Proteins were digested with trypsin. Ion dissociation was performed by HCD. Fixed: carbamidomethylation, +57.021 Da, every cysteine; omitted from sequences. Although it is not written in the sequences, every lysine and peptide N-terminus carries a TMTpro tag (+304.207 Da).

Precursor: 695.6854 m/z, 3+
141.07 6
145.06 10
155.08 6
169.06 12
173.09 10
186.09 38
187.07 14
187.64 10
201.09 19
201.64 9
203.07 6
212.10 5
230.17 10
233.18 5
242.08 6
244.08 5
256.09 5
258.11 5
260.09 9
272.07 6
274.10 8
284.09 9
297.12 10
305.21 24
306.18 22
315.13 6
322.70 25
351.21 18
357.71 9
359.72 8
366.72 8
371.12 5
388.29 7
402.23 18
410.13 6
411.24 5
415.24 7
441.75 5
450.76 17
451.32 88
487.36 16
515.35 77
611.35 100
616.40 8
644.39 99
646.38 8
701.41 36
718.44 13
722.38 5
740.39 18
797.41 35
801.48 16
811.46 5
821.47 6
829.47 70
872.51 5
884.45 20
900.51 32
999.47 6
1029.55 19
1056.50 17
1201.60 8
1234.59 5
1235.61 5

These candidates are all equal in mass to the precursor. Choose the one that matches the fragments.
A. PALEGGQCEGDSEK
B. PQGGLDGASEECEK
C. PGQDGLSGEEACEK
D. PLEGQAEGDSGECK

Candidate D.

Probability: 99%
Fragment matches: 145.06 (int. SG); 169.06 (int. EG-H2O); 173.09 (int. AE-CO); 186.09 (int. GQ); 187.07 (int. EG); 201.09 (int. AE); 203.07 (int. DS); 242.08 (int. GDS-H2O); 256.09 (int. SGE-H2O); 258.11 (int. AEG); 260.09 (int. GDS); 274.10 (int. SGE); 297.12 (int. EGQ-H2O); 305.21 (tag ion); 306.18 (y2++); 315.13 (int. EGQ); 451.32 (y1); 487.36 (a2); 515.35 (b2); 611.35 (y2); 616.40 (a3); 644.39 (b3); 701.41 (b4); 722.38 (y3-H2O); 740.39 (y3); 797.41 (y4); 801.48 (a5); 811.46 (b5-H2O); 829.47 (b5); 872.51 (a6); 884.45 (y5); 900.51 (b6); 999.47 (y6); 1029.55 (b7); 1056.50 (y7); 1201.60 (b9)